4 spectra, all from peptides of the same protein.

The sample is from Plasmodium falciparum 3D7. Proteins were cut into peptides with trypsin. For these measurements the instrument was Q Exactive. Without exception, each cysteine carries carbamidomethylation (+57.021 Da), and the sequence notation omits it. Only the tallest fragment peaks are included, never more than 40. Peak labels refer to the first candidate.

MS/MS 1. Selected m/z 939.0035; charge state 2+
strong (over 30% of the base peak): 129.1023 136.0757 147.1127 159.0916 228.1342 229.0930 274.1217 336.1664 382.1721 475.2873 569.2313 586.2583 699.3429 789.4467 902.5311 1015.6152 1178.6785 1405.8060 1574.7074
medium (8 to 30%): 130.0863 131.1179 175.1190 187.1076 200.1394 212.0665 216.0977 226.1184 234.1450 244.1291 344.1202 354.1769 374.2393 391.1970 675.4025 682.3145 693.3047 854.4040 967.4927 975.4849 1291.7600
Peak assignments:
y1-H2O+ 129.1023
y1-NH3+ 130.0863
Imm-Y 136.0757
y1+ 147.1127
NI-CO internal 200.1394
b2-NH3+ 212.0665
TN internal 216.0977
NI internal 228.1342
b2+ 229.0930
DK internal 244.1291
b3+ 344.1202
y3+ 374.2393
NIY internal 391.1970
y4+ 475.2873
b5-NH3+ 569.2313
b5+ 586.2583
y6+ 675.4025
b6-NH3+ 682.3145
b6+ 699.3429
y7+ 789.4467
y8+ 902.5311
b8+ 975.4849
y9+ 1015.6152
y10+ 1178.6785
y11+ 1291.7600
y12+ 1405.8060
Candidate: NNDKNIYIINSLTNLK 0.90

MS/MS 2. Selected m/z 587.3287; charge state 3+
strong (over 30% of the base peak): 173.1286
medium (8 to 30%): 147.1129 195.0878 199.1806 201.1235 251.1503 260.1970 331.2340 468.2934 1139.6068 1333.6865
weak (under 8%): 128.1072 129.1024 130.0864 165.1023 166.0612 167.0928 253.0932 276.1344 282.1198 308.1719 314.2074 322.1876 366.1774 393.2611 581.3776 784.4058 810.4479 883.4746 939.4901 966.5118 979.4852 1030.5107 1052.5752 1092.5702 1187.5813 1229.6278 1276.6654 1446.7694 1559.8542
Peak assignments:
y1-H2O+ 129.1024
y1-NH3+ 130.0864
y1+ 147.1129
GH-CO internal 167.0928
a2+ 173.1286
GH internal 195.0878
b2+ 201.1235
LH internal 251.1503
y2+ 260.1970
GHS internal 282.1198
IGH internal 308.1719
b3+ 314.2074
LHA internal 322.1876
y3+ 331.2340
DLH internal 366.1774
y4+ 468.2934
y5+ 581.3776
y7+ 810.4479
y8+ 939.4901
y9+ 1052.5752
y10+ 1139.6068
y11+ 1276.6654
y12+ 1333.6865
y13+ 1446.7694
y14+ 1559.8542
Candidate: SILIGHSLENDLHALK 0.99

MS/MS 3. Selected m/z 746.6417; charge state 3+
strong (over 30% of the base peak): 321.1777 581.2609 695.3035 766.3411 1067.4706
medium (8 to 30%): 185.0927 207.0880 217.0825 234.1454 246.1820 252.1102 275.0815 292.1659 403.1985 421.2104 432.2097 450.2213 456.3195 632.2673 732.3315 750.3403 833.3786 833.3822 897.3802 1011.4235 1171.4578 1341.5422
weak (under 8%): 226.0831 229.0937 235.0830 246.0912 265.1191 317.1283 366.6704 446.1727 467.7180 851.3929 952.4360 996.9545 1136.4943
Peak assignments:
TD internal 217.0825
NN internal 229.0937
y2+ 234.1454
NM internal 246.0912
CN internal 275.0815
b2+ 292.1659
NMA internal 317.1283
y3+ 321.1777
b6-H2O++ 366.6704
b3-H2O+ 403.1985
b3+ 421.2104
y4-H2O+ 432.2097
ANME internal 446.1727
y4+ 450.2213
b8-H2O++ 467.7180
y5+ 581.2609
b5-NH3+ 632.2673
y6+ 695.3035
b6-H2O+ 732.3315
b6+ 750.3403
y7+ 766.3411
b7-H2O+ 833.3786
b7+ 851.3929
y8+ 897.3802
b8+ 952.4360
y9+ 1011.4235
b9+ 1067.4706
y10+ 1171.4578
b11+ 1341.5422
Candidate: KYENNTTTDCNMANMESSK 0.99

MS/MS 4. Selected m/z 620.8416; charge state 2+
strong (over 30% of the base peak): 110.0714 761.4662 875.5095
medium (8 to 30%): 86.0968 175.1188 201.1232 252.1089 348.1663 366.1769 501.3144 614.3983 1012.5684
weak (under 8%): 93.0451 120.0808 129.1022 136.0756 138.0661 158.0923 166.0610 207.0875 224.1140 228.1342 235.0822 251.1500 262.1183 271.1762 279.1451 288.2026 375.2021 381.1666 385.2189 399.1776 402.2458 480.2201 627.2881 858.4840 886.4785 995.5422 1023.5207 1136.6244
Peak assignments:
Imm-L/I 86.0968
Imm-H 110.0714
Imm-F 120.0808
y1-NH3+ 158.0923
y1+ 175.1188
a2+ 201.1232
HN-CO internal 224.1140
NL internal 228.1342
IH internal 251.1500
HN internal 252.1089
NF internal 262.1183
y2-NH3+ 271.1762
y2+ 288.2026
b3-H2O+ 348.1663
b3+ 366.1769
NFI internal 375.2021
y3-NH3+ 385.2189
HNF internal 399.1776
y3+ 402.2458
b4+ 480.2201
y4+ 501.3144
y5+ 614.3983
b5+ 627.2881
y6+ 761.4662
y7-NH3+ 858.4840
y7+ 875.5095
y8-NH3+ 995.5422
y8+ 1012.5684
Candidate: DIHNFIVNLR 0.99

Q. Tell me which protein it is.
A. Exoribonuclease, putative (PF3D7_1337300, A0A5K1K8K9).

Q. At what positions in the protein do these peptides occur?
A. DIHNFIVNLR (59-68), KYENNTTTDCNMANMESSK (300-318), SILIGHSLENDLHALK (542-557), NNDKNIYIINSLTNLK (866-881).

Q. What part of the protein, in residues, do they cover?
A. 61 of 903 residues (7%).